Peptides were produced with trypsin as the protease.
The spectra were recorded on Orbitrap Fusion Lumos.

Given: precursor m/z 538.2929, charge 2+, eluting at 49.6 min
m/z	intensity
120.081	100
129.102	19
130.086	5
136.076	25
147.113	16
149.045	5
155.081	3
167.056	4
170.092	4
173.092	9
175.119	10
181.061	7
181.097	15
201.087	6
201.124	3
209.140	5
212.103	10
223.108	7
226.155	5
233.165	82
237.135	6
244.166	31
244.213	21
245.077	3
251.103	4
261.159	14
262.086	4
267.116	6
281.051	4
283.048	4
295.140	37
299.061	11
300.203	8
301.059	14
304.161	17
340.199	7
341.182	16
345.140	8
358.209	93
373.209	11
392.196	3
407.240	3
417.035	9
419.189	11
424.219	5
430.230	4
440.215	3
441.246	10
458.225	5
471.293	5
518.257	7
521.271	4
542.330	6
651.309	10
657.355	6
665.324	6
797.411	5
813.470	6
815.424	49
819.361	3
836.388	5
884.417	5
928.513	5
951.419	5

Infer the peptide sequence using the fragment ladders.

The precursor is at m/z 538.2929, its charge is 2+, and its neutral mass is 1074.571 Da.

y ladder from the C-terminus, baseline water + proton = 19.018:
y1 147.113: +128.095 = K
y3 358.209: +211.096 = a gap consistent with N + P
y4 471.293: +113.084 = L/I
y5 542.330: +71.037 = A
y6 657.355: +115.025 = D
y(n) 928.513: +271.158 = residues not identified by this step
Subtracting the last y ion from MH+: 147.07 = F

For the b series, read from the N-terminus and start from a proton (1.007):
b2 261.159: +260.152 = a gap consistent with F + L/I
b(n) 815.424: +554.265 = residues not identified by this step
Remainder from the last b ion to MH+ minus water: 242.14 = a gap consistent with E + L/I, or K + N

From b 261.159, y 928.513 and the neutral mass: 113.09 = L/I
From b 261.159, y 657.355 and the neutral mass: 158.07 = a gap consistent with A + S, or G + T
From b 815.424, y 358.209 and the neutral mass: 97.05 = P
From b 815.424, y 147.113 and the neutral mass: 114.05 = N

Result: FL[158.07]DALPNK, incomplete where a mass is shown. Mass does not tell L from I, so L stands for either.

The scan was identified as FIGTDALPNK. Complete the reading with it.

GT weighs 158.069, for the gap of 158.07.
The peptide's calculated mass is 1074.571 Da.

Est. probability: 99%
Fragment ions: Imm-F (120.08), y1-H2O (129.10), y1-NH3 (130.09), y1 (147.11), int(PN) (212.10), a2 (233.17), b2 (261.16), y3-H2O (340.20), y3-NH3 (341.18), int(GTDA) (345.14), y3 (358.21), y4 (471.29), y5 (542.33), y6 (657.36), b8-H2O (797.41), b8 (815.42), y9 (928.51)
Apparently also in the isolation window: HVGLEDEGNFVDER (3+), giving y1 (175.12), b2 (237.14), y2 (304.16), b4 (407.24), y3 (419.19), y4 (518.26), b6 (651.31), y5 (665.32), y7 (836.39), b9 (951.42)